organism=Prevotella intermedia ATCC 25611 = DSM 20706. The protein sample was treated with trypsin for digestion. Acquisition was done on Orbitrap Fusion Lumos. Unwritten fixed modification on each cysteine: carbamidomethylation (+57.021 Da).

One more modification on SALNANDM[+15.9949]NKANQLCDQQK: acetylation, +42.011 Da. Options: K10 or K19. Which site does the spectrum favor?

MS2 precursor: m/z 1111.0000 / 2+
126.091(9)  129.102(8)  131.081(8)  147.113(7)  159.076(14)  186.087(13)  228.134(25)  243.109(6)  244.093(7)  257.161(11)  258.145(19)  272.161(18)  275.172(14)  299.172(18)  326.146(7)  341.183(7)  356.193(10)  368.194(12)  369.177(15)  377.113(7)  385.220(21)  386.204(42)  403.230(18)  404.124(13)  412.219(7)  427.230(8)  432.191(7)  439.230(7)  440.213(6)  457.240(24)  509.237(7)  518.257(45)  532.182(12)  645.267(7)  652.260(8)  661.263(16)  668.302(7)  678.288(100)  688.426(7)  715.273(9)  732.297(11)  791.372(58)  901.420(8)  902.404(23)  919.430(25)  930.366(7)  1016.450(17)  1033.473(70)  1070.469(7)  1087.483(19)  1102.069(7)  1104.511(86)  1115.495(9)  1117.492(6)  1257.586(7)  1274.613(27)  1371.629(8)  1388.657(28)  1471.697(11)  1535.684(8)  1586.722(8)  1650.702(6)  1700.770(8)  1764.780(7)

Localization to K10 is in line with y5 at 678.288, y8 at 1033.473 and y9 at 1104.511; localization to K19 is not. The modification lies on K10, hence SALNANDM[+15.9949]NK[+42.0106]ANQLCDQQK.

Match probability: 90%
Assignments: 147.113 = y1 | 275.172 = y2 | 403.230 = y3 | 518.257 = y4 | 678.288 = y5 | 791.372 = y6 | 919.430 = y7 | 1033.473 = y8 | 1104.511 = y9 | 1274.613 = y10 | 1388.657 = y11 | 1535.684 = y12 | 1764.780 = y14 | 159.076 = b2 | 272.161 = b3 | 386.204 = b4 | 457.240 = b5 | 1117.492 = b10 | 129.102 = y1-H2O | 257.161 = y2-H2O | 258.145 = y2-NH3 | 385.220 = y3-H2O | 661.263 = y5-NH3 | 901.420 = y7-H2O | 902.404 = y7-NH3 | 1016.450 = y8-NH3 | 1087.483 = y9-NH3 | 1257.586 = y10-NH3 | 1371.629 = y11-NH3 | 1471.697 = y12-CH4SO | 1586.722 = y13-CH4SO | 1700.770 = y14-CH4SO | 368.194 = b4-H2O | 369.177 = b4-NH3 | 439.230 = b5-H2O | 440.213 = b5-NH3 | 668.302 = b7-H2O | 930.366 = b9-NH3 | 131.081 = a2 | 186.087 = internal NA | 228.134 = internal LN | 243.109 = internal NQ | 244.093 = internal DQ | 299.172 = internal ALN | 356.193 = internal NK[+42.0106]A | 377.113 = internal NDM[+15.9949] | 404.124 = internal CDQ | 427.230 = internal ANQL | 432.191 = internal M[+15.9949]NK[+42.0106] | 532.182 = internal CDQQ | 126.091 = K(ac)-NH3 immonium